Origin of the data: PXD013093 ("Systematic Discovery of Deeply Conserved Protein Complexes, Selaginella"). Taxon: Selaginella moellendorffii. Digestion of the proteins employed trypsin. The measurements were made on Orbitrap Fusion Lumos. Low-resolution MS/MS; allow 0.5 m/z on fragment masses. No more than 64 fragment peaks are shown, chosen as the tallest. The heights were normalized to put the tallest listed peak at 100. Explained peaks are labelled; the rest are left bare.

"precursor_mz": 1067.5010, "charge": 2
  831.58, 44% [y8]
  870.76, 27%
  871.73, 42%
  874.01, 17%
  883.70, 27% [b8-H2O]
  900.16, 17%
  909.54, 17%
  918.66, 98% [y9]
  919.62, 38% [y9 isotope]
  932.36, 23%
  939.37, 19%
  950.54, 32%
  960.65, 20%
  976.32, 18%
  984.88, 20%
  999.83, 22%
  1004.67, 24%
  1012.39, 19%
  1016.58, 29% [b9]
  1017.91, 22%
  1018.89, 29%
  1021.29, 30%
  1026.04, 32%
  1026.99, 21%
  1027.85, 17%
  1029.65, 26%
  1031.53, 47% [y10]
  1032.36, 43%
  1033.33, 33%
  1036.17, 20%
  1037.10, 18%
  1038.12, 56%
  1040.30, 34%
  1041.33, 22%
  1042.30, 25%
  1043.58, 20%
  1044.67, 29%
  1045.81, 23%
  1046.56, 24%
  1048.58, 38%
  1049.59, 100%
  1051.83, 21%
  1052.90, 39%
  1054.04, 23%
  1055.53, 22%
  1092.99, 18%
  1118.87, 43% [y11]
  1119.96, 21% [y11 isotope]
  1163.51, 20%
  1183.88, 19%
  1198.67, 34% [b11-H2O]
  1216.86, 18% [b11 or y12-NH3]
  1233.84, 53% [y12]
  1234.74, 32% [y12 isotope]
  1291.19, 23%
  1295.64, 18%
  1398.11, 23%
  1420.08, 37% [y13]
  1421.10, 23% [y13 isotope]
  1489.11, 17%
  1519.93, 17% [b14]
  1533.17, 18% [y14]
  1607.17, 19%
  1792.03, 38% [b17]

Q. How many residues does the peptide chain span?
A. 20 residues.

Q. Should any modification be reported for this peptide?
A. Negative.

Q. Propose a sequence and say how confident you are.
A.
1) NAATEDLWDSLSSESGQPVK	99%